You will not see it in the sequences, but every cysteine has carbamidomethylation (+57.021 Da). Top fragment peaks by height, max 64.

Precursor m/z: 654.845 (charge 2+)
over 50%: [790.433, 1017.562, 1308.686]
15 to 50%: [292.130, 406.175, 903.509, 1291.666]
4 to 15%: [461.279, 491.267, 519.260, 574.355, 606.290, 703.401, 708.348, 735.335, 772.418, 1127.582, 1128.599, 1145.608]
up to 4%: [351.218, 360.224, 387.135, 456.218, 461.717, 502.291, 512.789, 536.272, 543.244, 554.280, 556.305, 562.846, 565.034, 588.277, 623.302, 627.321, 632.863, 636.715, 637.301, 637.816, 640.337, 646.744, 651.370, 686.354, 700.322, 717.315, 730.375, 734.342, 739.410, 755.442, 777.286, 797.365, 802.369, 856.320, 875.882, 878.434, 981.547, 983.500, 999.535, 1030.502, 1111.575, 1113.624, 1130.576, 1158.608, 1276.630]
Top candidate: YQNISELTVNK
Confidence: 99%
PTMs: none | Molecular formula: C57H93N15O20 | Calculated mass: 1307.6721 Da | Explained intensity: 73% | Neutral mass: 1307.675 Da | Order not fixed by the main ion series: V9-K11
Peak labels: precursor 1308.686 | y7 790.433 | y9 1017.562 | y8 903.509 | b2 292.130 | b3 406.175 | y5 574.355 | y6 703.401 | y4 461.279 | y10 1145.608 | y10-NH3 1128.599 | b5 606.290 | y7-H2O 772.418 | b6 735.335 | b4 519.260 | y9-H2O 999.535 | b6-H2O 717.315 | b9-H2O 1030.502 | b5-H2O 588.277 | y3 360.224

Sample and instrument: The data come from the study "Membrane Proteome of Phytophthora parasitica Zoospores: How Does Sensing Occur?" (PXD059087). Sample source (organism): Phytophthora nicotianae. Sample details: material: zoospore flagella membrane fraction; time: zoospore stage; medium: V8 liquid medium, then 2% water agar for 7 days, zoospores released in water; extract: membrane-enriched (Mem-PER), SDS-PAGE gel band in-gel tryptic digest. Enzyme: trypsin. Spectrometer: timsTOF Pro.